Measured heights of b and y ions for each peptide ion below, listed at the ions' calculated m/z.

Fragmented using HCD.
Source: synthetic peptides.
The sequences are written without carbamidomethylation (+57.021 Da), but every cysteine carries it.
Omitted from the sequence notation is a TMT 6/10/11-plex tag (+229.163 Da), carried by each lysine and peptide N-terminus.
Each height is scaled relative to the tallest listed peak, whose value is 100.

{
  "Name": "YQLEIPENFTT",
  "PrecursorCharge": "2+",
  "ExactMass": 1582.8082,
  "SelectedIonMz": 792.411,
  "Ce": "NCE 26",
  "masses": [221.113, 521.292, 634.376, 708.320, 763.419, 821.404, 876.503, 1102.598, 1216.641, 1363.710],
  "heights": [5, 2, 3, 19, 27, 1, 100, 10, 13, 8],
  "assignment": ["y2", "b2", "b3", "y6", "b4", "y7", "b5", "b7", "b8", "b9"]
}

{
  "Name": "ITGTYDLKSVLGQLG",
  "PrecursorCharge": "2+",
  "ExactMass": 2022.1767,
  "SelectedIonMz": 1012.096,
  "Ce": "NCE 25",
  "masses": [317.182, 343.254, 444.302, 487.287, 602.371, 675.905, 719.421, 765.434, 768.956, 825.498, 854.008, 880.461, 918.038, 974.580, 1030.646, 1143.730, 1421.820, 1579.889, 1680.937],
  "heights": [2, 16, 8, 2, 3, 10, 5, 4, 23, 64, 17, 30, 75, 100, 5, 22, 3, 3, 6],
  "assignment": ["y3", "b1", "b2", "y5", "b4", "b8++", "b9++", "b5", "b10++", "b11++", "b12++", "b6", "b13++", "b14++", "y8", "y9", "y11", "y13", "y14"]
}

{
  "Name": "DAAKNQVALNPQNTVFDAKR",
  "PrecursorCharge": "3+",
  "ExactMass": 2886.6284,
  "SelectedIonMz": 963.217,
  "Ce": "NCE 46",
  "masses": [175.119, 302.211, 345.197, 416.234, 422.768, 433.258, 479.790, 487.271, 532.377, 543.819, 593.353, 603.414, 628.872, 685.414, 702.893, 718.441, 742.435, 844.529, 865.509, 901.510, 958.572, 964.578, 1065.625, 1086.631, 1179.668, 1185.699, 1404.780],
  "heights": [39, 12, 50, 27, 8, 2, 31, 21, 4, 100, 45, 56, 39, 7, 4, 5, 13, 10, 8, 4, 9, 4, 4, 12, 5, 8, 5],
  "assignment": ["y1", "y3++", "b1", "b2", "b4++", "y5++", "b5++", "b3", "y2", "b6++", "b7++", "y3", "b8++", "b9++", "y10++", "y4", "b10++", "b4", "y5", "y14++", "b5", "y6", "y7", "b6", "y8", "b7", "y10"]
}

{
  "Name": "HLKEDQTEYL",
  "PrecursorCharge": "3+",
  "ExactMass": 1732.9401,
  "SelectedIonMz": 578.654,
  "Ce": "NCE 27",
  "masses": [132.102, 295.165, 419.289, 483.810, 541.324, 605.353, 655.877, 720.398, 801.930],
  "heights": [8, 24, 2, 2, 10, 10, 12, 100, 20],
  "assignment": ["y1", "y2", "b3++", "b4++", "b5++", "b6++", "b7++", "b8++", "b9++"]
}